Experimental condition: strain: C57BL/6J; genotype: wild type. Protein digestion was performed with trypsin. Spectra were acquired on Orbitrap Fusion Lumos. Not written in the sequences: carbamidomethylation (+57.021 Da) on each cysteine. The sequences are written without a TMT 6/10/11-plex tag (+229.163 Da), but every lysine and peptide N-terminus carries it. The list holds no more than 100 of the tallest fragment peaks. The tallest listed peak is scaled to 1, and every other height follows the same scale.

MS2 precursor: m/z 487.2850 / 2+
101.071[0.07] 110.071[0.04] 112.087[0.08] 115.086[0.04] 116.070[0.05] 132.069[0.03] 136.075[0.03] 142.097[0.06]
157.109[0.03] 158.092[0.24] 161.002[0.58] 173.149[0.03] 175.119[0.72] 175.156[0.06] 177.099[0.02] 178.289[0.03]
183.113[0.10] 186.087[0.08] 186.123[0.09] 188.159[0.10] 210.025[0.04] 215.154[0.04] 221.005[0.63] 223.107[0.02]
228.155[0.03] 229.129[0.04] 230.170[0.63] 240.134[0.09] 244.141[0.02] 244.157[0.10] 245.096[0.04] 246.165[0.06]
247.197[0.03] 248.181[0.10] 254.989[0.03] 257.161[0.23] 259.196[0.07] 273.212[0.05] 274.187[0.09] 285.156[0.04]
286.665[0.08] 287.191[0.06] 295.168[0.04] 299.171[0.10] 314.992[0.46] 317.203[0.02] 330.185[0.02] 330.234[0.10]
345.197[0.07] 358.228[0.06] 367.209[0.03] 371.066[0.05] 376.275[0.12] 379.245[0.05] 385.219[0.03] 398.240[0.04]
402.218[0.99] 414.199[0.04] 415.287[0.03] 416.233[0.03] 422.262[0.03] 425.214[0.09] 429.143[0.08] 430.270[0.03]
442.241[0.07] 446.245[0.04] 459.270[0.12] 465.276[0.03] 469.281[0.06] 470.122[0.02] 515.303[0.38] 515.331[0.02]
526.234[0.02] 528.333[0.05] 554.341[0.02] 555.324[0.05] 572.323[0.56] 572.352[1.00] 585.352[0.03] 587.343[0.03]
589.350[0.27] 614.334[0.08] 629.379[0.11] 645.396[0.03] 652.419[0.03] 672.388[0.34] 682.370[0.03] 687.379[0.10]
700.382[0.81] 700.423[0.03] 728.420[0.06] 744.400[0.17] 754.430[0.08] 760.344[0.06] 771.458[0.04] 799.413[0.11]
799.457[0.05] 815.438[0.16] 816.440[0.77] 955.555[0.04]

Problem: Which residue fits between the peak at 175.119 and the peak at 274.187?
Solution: Here the gap is 99.068, a match for valine (V) with its residue mass of 99.068.

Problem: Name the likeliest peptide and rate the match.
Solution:
1. GDIGQVR 0.95

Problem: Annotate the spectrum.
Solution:
- immonium Q, 101.071
- immonium R-NH3, 112.087
- y(1)-H2O, 157.109
- y(1)-NH3, 158.092
- y(1), 175.119
- int. GQ, 186.087
- intact tag, 230.170
- y(2)-NH3, 257.161
- a(1), 259.196
- y(2), 274.187
- int. GQV, 285.156
- b(1), 287.191
- int. IGQ, 299.171
- y(3)-NH3, 385.219
- int. IGQV, 398.240
- b(2), 402.218
- int. DIGQ, 414.199
- y(4)-NH3, 442.241
- y(4), 459.270
- b(3), 515.303
- y(5)-NH3, 555.324
- b(4), 572.323
- y(5), 572.352
- a(5), 672.388
- b(5)-H2O, 682.370
- y(6), 687.379
- b(5), 700.382
- a(6), 771.458
- b(6), 799.457

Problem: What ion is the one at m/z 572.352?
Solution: m/z 572.352 is identified as y(5), representing the last 5 residues (IGQVR), charge 1+.